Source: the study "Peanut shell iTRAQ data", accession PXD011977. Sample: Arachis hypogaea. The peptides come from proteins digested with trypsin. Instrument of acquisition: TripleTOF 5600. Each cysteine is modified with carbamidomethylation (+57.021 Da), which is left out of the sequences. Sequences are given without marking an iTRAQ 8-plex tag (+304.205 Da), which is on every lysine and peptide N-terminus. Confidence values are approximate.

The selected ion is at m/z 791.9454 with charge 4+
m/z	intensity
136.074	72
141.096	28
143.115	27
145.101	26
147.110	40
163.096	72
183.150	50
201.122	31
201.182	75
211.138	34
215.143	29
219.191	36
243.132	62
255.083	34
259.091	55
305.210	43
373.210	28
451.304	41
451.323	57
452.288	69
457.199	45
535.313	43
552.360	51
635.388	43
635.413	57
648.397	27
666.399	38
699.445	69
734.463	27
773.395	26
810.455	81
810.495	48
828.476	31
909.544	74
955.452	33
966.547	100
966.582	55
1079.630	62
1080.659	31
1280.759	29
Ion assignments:
| m/z | ion |
|---|---|
| 451.323 | y1 |
| 552.360 | y2 |
| 699.445 | y3 |
| 828.476 | y4 |
| 1280.759 | y8 |
| 452.288 | b1 |
| 810.455 | b5 |
| 909.544 | b6 |
| 966.547 | b7 |
| 1079.630 | b8 |
| 535.313 | b2-H2O |
| 648.397 | b3-H2O |
| 136.074 | Imm-Y |
Plausible peptides:
* FTISGVGILEIYEGTPLEIEFTK (90%)
Theoretical neutral mass: 3163.7518 Da | Matched intensity: 41% | Bond coverage: 10 of 22 | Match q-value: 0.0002 | Source protein: Uncharacterized protein (Ahy_B05g074262, A0A444YYD4) | Position in protein: 79-101 | Residues whose order the peaks leave open: T2-G5, L9-T15, P16-I19